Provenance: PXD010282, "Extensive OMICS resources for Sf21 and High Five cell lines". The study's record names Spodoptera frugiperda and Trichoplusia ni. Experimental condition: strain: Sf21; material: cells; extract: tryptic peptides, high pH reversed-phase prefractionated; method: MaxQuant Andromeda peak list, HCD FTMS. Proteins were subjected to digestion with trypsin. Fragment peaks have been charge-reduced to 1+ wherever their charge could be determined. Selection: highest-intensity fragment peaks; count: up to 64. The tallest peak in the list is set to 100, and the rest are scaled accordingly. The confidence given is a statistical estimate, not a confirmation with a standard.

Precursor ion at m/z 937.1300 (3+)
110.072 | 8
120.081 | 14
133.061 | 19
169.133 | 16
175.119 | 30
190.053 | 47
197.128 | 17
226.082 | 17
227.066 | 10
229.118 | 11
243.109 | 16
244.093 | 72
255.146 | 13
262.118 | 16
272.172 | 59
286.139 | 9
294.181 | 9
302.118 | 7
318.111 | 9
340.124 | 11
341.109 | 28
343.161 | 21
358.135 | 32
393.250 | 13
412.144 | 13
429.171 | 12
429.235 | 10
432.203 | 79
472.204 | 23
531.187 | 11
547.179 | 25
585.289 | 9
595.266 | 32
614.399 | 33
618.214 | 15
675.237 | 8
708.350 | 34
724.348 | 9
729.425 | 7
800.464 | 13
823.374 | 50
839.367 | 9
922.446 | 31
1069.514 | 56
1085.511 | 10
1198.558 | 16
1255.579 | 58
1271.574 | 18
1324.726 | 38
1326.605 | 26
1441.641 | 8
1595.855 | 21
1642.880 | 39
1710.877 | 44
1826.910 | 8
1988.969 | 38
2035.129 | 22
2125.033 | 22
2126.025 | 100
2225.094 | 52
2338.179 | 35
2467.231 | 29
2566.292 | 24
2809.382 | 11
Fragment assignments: y1 (175.119), y5 (614.399), y6 (729.425), y7 (800.464), y12 (1324.726), y14 (1595.855), y15 (1710.877), y17 (1988.969), y18 (2126.025), y19 (2225.094), y20 (2338.179), y21 (2467.231), y22 (2566.292), b2 (244.093), b3 (343.161), b4 (472.204), b5 (585.289), b2-H2O (226.082), b2-NH3 (227.066), precursor (2809.382), int ADV (286.139), int HYDD (531.187), imm. H (110.072)
Likeliest peptide: DQVELVHYDDRDPEANLADVLLNR
Estimated confidence: 0.99
Theoretical neutral mass: 2808.3678 Da; Precursor error: +0.1 ppm; Matched intensity: 41%; Cleavages seen: 13 of 23; Residues the ladder does not order: D1-Q2, Y8-D9, R11-D12, P13-L17, V20-N23